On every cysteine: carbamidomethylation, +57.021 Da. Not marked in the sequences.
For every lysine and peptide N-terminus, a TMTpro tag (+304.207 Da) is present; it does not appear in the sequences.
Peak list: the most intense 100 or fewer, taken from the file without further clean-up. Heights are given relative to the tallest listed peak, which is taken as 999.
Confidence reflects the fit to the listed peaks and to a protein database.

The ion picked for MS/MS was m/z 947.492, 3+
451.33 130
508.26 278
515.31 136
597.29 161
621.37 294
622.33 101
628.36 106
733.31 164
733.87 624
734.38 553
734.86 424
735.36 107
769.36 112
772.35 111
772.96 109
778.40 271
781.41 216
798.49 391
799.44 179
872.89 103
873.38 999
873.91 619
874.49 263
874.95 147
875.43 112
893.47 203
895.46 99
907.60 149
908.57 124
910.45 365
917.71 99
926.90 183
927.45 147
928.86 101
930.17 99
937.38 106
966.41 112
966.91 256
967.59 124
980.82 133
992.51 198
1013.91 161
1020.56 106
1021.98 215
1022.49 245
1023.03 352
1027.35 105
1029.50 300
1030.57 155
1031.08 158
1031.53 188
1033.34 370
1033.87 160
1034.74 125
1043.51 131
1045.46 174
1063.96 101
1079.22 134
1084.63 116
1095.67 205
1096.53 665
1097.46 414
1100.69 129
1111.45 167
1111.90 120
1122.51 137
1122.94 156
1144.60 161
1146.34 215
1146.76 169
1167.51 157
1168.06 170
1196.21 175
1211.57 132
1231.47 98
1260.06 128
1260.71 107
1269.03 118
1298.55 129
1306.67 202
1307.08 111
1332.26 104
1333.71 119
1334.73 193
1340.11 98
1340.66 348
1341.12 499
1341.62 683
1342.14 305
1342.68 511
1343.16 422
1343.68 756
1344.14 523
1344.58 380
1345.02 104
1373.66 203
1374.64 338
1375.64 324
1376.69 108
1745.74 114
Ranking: {"YEKPQCQSDWQ(+0.98)CLGK": "strong, 85%"}
Formula: C106[13C]21H197N25[15N]6O37S2; Calculated mass: 2839.4455 Da; Intensity explained: 22%; Backbone bonds with an ion: 10 of 14; Neutral mass: 2839.454 Da; Residues the ladder does not order: Y1-E2, P4-Q7
Marked peaks: b9++ (873.38), y6+ (1096.53), y6+ 13C (1097.46), y5+ (910.45), b3+ (1029.50), y3+ (621.37), y2+ (508.26), y4+ (781.41), y5-NH3+ (893.47), b2+ (597.29), b13++ (1167.51), y13++ (1122.51), b3++ (515.31), y7+ (1211.57), y1+ (451.33), y8+ (1298.55), b10++ (966.41), b7++ (772.35), y3+ 13C (622.33)

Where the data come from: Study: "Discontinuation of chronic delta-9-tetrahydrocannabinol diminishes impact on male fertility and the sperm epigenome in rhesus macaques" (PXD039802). The sample originates from Macaca mulatta. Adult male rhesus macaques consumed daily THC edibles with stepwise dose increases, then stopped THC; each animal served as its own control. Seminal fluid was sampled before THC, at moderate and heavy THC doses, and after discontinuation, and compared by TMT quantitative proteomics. Conditions of this sample: run type: fraction series; material: seminal fluid; mixed conditions: pre-THC, moderate THC, heavy THC and post-discontinuation samples plus pooled reference. Protein cleavage by trypsin. Measured on Orbitrap Fusion. Low-resolution MS/MS; allow 0.5 m/z on fragment masses.